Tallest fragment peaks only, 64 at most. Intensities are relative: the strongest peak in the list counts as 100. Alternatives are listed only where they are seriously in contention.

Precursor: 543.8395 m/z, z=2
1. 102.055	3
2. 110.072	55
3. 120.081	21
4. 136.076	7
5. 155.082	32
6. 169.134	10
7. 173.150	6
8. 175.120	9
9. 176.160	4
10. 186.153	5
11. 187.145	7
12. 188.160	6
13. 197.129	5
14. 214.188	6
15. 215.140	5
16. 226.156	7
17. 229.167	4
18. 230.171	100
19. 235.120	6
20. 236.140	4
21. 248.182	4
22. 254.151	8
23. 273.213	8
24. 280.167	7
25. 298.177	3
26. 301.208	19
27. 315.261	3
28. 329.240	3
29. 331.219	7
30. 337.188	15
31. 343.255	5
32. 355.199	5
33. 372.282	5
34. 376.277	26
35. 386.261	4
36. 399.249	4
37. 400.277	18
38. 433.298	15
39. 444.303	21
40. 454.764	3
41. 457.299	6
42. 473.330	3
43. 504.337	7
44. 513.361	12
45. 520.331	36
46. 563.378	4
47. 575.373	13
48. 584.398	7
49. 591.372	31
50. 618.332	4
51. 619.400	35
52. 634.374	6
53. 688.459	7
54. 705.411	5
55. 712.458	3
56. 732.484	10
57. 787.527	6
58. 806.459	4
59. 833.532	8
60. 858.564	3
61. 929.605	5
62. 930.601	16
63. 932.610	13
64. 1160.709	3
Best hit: GPVTIVSGK(+229.16)
Match probability: 99%
Calculated monoisotopic mass: 1085.6647 Da | Bond coverage: 7 of 8 | Precursor neutral mass: 1085.664 Da
Labelled peaks:
ion	m/z
b2	155.082
a3	226.156
cleaved tag	230.171
b3-H2O	236.140
b3	254.151
int(PVT-H2O)	280.167
int(PVT)	298.177
b4-H2O	337.188
b4	355.199
y1	376.277
y2	433.298
y3	520.331
y4	619.400
y5	732.484
y6	833.532

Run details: Species of origin: Homo sapiens. Recorded for this sample: strain: iPSC line with NKX2-1 GFP and SFTPC tdTomato reporters; material: iPSC-derived alveolar epithelial type 2 cells; genotype: doxycycline-inducible KRAS G12D in AAVS1; extract: whole proteome; tmt mix: doxycycline vs vehicle. The proteins had been digested by trypsin. MS instrument: Q Exactive HF-X. Note that fragments of known charge are reported as if singly charged.